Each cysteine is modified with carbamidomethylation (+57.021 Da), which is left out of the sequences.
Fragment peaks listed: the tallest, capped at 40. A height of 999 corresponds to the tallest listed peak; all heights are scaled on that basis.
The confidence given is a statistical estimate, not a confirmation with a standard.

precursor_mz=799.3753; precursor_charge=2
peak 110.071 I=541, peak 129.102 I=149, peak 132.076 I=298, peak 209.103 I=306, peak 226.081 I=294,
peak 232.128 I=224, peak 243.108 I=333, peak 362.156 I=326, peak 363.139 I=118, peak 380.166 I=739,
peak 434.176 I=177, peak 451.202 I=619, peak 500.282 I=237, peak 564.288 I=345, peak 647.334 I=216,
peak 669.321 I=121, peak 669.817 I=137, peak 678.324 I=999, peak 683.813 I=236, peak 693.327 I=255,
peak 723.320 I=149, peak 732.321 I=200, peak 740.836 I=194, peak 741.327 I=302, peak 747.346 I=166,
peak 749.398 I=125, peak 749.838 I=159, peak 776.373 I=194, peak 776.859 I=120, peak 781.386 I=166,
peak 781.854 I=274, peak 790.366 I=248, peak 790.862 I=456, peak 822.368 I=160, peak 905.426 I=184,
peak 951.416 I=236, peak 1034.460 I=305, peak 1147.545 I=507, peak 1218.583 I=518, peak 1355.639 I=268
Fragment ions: 232.13 -> y2 +NV; 647.33 -> y6; 776.37 -> y7 +E; 905.43 -> y8 +E; 1034.46 -> y9 +E; 1147.55 -> y10 +L; 1218.58 -> y11 +A; 1355.64 -> y12 +H; 678.32 -> y12^2+; 243.11 -> b2 +NQ; 380.17 -> b3 +H; 451.20 -> b4 +A; 564.29 -> b5 +L; 693.33 -> b6 +E; 822.37 -> b7 +E; 951.42 -> b8 +E; 683.81 -> b12^2+; 740.84 -> b13^2+ +N; 669.32 -> y12-H2O^2+; 669.82 -> y12-NH3^2+; 226.08 -> b2-NH3; 362.16 -> b3-H2O; 363.14 -> b3-NH3; 434.18 -> b4-NH3; 732.32 -> b13-NH3^2+; 790.37 -> precursor-H2O^2+; 790.86 -> precursor-NH3^2+; 209.10 -> internal HA; 110.07 -> imm(H)
Peptide: NQHALEEEKGTENV
Match confidence: near certain
PTMs: none
Monoisotopic mass: 1596.7380 Da
Protein match: STAS domain-containing protein (AXG93_3791s1000, A0A176WQT0)
Neutral mass: 1596.736 Da
Residues the ladder does not order: N1-Q2, K9-E12

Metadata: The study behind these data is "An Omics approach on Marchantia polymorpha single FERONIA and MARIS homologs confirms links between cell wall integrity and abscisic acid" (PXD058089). Taxonomy: Marchantia polymorpha. Conditions of this sample: run type: fraction series; material: thallus with rhizoids; pooled conditions: Tak-1, Tak-2, Mpfer-1, Mpmri-1; extract: strong cation exchange fractionation; fraction: SCX fraction 7. The protease used was trypsin. These are HCD spectra acquired on Q Exactive Plus.